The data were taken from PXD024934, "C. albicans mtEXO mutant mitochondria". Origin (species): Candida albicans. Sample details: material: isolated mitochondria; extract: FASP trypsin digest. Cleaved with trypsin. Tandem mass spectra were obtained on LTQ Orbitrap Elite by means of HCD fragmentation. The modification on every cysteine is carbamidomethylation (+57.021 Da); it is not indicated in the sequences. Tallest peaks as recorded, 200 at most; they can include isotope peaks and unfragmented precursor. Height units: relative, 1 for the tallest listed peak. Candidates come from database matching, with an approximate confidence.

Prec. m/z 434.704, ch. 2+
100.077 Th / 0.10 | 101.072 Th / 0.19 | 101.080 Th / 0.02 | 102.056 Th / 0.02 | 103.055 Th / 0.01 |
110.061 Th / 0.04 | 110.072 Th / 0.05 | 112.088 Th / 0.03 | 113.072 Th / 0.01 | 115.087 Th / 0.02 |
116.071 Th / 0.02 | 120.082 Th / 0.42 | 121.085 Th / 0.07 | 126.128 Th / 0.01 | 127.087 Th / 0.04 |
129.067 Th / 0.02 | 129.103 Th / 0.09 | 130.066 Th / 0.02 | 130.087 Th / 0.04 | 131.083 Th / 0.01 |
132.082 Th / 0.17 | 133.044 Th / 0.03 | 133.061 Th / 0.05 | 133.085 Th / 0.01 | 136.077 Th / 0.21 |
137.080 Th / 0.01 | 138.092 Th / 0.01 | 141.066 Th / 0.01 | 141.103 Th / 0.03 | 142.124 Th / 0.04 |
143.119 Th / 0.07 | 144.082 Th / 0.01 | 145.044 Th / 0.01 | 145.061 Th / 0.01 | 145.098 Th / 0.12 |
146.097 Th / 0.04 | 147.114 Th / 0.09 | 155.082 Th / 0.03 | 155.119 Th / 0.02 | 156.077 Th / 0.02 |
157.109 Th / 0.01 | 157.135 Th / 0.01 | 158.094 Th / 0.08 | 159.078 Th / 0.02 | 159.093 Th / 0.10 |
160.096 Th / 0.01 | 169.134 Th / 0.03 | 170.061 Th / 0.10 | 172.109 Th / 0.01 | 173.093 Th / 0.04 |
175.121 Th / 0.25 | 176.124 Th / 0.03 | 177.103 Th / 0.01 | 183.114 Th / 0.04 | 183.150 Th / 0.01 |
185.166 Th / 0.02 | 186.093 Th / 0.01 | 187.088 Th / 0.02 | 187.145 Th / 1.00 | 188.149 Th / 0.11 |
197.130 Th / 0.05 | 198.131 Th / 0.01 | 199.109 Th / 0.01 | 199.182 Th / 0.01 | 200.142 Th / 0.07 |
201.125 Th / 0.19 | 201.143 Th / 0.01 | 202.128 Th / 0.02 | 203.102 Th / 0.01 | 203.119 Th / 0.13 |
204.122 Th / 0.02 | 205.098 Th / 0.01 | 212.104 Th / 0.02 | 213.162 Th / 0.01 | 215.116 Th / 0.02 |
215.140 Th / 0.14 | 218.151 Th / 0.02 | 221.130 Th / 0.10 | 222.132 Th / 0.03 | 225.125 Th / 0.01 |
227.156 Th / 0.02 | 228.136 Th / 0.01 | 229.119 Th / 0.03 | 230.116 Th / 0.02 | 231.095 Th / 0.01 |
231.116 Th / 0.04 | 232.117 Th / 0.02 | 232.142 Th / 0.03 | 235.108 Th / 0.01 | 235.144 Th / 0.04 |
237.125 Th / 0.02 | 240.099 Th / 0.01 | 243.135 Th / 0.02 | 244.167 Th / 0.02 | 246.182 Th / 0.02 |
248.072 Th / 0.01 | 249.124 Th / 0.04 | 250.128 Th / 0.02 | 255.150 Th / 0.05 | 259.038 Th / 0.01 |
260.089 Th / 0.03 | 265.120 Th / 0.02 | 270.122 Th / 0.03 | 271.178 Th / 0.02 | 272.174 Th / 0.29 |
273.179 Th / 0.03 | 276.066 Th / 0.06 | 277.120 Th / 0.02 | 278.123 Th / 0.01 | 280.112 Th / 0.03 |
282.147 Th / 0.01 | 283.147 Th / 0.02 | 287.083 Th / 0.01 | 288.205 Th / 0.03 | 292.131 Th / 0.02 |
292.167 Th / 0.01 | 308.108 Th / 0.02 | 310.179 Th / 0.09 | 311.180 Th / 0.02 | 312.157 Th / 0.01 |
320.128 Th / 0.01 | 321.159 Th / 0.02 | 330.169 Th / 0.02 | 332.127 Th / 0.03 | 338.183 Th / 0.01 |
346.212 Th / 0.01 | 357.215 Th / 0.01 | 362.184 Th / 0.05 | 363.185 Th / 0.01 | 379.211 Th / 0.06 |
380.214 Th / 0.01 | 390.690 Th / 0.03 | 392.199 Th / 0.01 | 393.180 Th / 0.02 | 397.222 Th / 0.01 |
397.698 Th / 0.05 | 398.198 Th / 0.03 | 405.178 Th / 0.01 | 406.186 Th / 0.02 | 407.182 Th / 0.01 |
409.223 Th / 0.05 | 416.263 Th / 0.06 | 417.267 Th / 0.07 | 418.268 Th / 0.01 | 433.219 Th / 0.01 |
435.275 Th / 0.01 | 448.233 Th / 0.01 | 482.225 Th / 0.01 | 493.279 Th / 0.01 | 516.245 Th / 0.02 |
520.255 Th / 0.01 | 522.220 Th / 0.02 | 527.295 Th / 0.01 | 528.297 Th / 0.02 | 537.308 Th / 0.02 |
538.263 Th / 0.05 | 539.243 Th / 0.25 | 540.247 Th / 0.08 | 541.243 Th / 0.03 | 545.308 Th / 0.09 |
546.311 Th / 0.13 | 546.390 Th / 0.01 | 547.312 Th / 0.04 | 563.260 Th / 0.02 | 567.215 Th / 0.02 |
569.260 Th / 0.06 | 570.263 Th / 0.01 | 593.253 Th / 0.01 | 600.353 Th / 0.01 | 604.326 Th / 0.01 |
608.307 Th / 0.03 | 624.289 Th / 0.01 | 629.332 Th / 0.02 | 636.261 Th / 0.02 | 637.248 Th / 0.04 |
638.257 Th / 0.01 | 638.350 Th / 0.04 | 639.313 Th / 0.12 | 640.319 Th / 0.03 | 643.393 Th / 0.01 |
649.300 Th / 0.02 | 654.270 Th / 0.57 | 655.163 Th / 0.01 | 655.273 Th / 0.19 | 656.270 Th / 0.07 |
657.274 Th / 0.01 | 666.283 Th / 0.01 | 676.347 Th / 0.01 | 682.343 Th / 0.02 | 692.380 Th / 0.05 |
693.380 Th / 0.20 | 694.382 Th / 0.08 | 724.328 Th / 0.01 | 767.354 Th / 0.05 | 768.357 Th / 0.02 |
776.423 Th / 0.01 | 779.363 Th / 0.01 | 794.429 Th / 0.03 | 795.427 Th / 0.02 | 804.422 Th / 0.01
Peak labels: 175.121 (y1 +R), 232.142 (y2 +G), 379.211 (y3 +F), 539.243 (y4 +C), 270.122 (y4²⁺), 654.270 (y5 +D), 767.354 (y6 +L), 215.140 (b2 +TL), 330.169 (b3 +D), 157.109 (y1-H2O), 158.094 (y1-NH3), 215.116 (y2-NH3), 362.184 (y3-NH3), 522.220 (y4-NH3), 636.261 (y5-H2O), 637.248 (y5-NH3), 197.130 (b2-H2O), 312.157 (b3-H2O), 187.145 (a2), 112.088 (immonium R-NH3), 120.082 (immonium F), 133.044 (immonium C(cam)), 121.085 (immonium F+i), 176.124 (y1+i), 188.149 (a2+i), 198.131 (b2-H2O+i), 363.185 (y3-NH3+i), 380.214 (y3+i), 540.247 (y4+i), 655.273 (y5+i), 768.357 (y6+i)
Ranked matches:
#1 TLDCFGR | confident
Modified residues: only the fixed ones; Molecular formula: C36H57N11O12S; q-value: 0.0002; Protein match: Small ribosomal subunit protein uS9m (MRPS9, O94150); Organism: Candida albicans; Precursor neutral mass: 867.393 Da; Order taken from the database: none